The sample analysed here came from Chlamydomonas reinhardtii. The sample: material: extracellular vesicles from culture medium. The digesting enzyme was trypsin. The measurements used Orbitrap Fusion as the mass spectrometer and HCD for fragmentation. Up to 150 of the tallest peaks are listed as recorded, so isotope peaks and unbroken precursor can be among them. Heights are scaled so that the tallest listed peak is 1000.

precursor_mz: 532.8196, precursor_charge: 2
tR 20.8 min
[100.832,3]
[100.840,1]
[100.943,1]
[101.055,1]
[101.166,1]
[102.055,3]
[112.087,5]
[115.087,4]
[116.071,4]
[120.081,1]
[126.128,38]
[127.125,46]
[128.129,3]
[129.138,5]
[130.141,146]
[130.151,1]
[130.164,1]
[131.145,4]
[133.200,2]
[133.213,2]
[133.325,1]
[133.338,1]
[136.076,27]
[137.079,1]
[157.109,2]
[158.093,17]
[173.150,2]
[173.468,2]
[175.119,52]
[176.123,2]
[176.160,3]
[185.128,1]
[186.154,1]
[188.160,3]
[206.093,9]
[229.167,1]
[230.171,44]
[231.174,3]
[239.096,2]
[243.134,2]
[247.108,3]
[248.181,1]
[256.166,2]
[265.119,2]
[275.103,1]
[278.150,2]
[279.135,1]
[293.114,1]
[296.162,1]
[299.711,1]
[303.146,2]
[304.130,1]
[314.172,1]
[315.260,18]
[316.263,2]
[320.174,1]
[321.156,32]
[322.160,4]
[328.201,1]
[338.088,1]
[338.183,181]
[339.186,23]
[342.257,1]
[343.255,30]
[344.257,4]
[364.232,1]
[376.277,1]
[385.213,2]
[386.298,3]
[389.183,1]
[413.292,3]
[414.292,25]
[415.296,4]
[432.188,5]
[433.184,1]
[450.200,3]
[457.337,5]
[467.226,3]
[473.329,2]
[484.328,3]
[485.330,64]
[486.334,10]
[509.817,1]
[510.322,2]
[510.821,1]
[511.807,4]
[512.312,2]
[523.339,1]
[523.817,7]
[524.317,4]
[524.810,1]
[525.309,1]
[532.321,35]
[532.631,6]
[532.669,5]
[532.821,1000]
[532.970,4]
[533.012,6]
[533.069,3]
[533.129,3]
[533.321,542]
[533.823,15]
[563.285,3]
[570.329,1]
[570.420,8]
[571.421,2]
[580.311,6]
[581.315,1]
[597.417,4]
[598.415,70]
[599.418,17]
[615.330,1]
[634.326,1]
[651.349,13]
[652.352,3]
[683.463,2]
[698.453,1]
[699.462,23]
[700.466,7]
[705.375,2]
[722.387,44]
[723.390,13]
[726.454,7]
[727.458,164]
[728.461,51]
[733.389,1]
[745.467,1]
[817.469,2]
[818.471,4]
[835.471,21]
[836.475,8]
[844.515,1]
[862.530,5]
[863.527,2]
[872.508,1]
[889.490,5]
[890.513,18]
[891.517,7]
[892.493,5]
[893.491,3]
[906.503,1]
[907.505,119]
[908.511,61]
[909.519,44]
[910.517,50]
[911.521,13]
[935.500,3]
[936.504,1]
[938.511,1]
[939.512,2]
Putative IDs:
1) (+229.16)-LAALEYR [99%]
Chemical formula: C46[13C]4H82N11[15N]O13
Theoretical neutral mass: 1063.6229 Da
Error: +1.7 ppm
Matched intensity: 67%
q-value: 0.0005
Protein match: Golgi apparatus protein 1 (CHLRE_01g005050v5, A8JFZ2)
Protein positions: 593-599
Species: Chlamydomonas reinhardtii
Measured neutral mass: 1063.625 Da
Fragment ions:
175.12 y1 +R
338.18 y2 +Y
467.23 y3 +E
580.31 y4 +L
651.35 y5 +A
722.39 y6 +A
343.26 b1 +(+229.16)-L
414.29 b2 +A
485.33 b3 +A
598.42 b4 +L
727.46 b5 +E
157.11 y1-H2O
158.09 y1-NH3
320.17 y2-H2O
321.16 y2-NH3
450.20 y3-NH3
563.29 y4-NH3
634.33 y5-NH3
872.51 b6-H2O
315.26 a1
386.30 a2
457.34 a3
570.42 a4
699.46 a5
523.82 precursor-H2O(2+)
532.82 precursor(2+)
185.13 int AL
243.13 int LE
256.17 int AAL
265.12 int EY-CO
275.10 int EY-H2O
293.11 int EY
296.16 int ALE-H2O
314.17 int ALE
102.06 E immonium
112.09 R-NH3 immonium
136.08 Y immonium
230.17 tag ion
126.13 tag reporter
127.13 tag reporter
128.13 tag reporter
129.14 tag reporter
130.14 tag reporter
131.15 tag reporter
137.08 Y immonium+i
176.12 y1+i
231.17 tag ion+i
316.26 a1+i
322.16 y2-NH3+i
339.19 y2+i
344.26 b1+i
415.30 b2+i
486.33 b3+i
524.32 precursor-H2O(2+)+i
571.42 a4+i
581.32 y4+i
599.42 b4+i
652.35 y5+i
700.47 a5+i
723.39 y6+i
728.46 b5+i